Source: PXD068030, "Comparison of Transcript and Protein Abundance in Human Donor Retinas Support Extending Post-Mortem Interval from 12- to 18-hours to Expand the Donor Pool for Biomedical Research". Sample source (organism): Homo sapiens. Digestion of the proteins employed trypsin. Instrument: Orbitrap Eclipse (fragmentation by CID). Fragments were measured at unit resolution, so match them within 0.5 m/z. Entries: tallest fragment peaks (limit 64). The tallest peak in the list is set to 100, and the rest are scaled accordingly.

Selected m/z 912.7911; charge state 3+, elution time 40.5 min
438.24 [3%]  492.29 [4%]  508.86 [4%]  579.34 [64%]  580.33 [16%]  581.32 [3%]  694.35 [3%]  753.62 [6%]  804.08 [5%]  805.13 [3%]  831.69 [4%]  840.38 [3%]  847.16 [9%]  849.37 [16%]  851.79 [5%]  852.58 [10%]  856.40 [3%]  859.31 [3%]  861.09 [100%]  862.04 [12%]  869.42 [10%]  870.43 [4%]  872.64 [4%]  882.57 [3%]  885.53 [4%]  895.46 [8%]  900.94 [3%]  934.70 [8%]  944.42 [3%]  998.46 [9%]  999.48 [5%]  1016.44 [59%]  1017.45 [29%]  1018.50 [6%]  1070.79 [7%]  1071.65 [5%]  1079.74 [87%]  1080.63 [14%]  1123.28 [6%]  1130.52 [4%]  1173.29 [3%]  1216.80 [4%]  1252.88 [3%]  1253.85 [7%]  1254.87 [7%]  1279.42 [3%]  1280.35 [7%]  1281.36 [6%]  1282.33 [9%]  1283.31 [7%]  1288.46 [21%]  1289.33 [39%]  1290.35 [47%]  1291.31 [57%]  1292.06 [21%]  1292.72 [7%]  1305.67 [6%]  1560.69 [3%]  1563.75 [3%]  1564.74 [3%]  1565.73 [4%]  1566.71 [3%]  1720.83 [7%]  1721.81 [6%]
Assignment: (tmtpro)-SC(cam)STEFNTGK(tmtpro)PPQDSPYGR (confident, 99%)
Theoretical neutral mass: 2735.3470 Da | Error: +1.6 ppm | Explained intensity: 48% | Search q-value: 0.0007 | Peptide ends: one end was not made by the enzyme
Interpreted peaks:
* 492.29 = y4
* 579.34 = y5
* 694.35 = y6
* 753.62 = y11++
* 804.08 = y12++
* 934.70 = y14++
* 1173.29 = y18++
* 869.42 = b5
* 1130.52 = b7
* 1288.46 = b9
* 1079.74 = b14++
* 861.09 = y13++ or b10++
* 998.46 = b6-H2O or y9-H2O
* 1016.44 = y9 or b6
* 580.33 = y5 13C
* 870.43 = b5 13C